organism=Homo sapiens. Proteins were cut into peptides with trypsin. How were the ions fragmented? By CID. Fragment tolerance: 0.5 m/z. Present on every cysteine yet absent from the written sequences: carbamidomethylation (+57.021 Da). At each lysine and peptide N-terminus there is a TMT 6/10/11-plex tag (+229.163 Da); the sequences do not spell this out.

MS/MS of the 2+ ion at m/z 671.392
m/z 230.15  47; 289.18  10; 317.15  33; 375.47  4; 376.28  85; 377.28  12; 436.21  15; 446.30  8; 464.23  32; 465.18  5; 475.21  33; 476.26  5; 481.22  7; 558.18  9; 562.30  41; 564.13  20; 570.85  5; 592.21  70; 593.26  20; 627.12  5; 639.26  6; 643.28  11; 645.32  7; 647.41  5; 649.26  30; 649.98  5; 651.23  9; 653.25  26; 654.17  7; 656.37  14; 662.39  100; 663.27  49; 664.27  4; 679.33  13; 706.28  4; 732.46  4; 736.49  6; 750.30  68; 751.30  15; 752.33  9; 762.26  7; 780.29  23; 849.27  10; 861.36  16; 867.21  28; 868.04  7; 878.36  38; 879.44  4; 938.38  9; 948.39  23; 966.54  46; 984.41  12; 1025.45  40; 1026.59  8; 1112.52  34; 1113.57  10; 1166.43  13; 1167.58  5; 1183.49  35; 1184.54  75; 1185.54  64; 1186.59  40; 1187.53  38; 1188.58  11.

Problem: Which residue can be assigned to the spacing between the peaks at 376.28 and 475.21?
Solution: That is a gap of 98.93, so it matches valine (V) (residue mass 99.07).

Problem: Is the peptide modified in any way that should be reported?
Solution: No, none.

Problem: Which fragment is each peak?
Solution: a_1 = 289.18 | b_1 = 317.15 | y_1 = 376.28 | y_1 13C = 377.28 | a_2 = 436.21 | b_2 = 464.23 | b_2 13C = 465.18 | y_2 = 475.21 | y_2 13C = 476.26 | y_3 = 562.30 | a_3 = 564.13 | b_3 = 592.21 | b_3 13C = 593.26 | y_4-H2O = 645.32 | a_4 = 651.23 | p-H2O^2 = 662.39 | y_4 = 663.27 | y_4 13C = 664.27 | b_4 = 679.33 | y_5-H2O = 732.46 | y_5 = 750.30 | y_5 13C = 751.30 | b_5-H2O = 762.26 | b_5 = 780.29 | b_6-H2O = 849.27 | y_6-NH3 = 861.36 | b_6 = 867.21 | b_6 13C = 868.04 | y_6 = 878.36 | y_6 13C = 879.44 | a_7 = 938.38 | b_7-H2O = 948.39 | b_7 = 966.54 | y_7 = 1025.45 | y_7 13C = 1026.59

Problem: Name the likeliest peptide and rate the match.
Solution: SFQSTSVK
Match confidence: 0.99

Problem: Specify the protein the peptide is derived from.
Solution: LIM domain and actin-binding protein 1 (LIMA1, Q9UHB6), residues 596 to 603.

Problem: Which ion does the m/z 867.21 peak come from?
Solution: Identity of m/z 867.21: b_6 - the first 6 residues (SFQSTS), charge 1+.

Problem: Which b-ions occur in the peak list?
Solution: b1, b2, b3, b4, b5, b6 and b7.

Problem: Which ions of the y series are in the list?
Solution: y1, y2, y3, y4, y5, y6 and y7.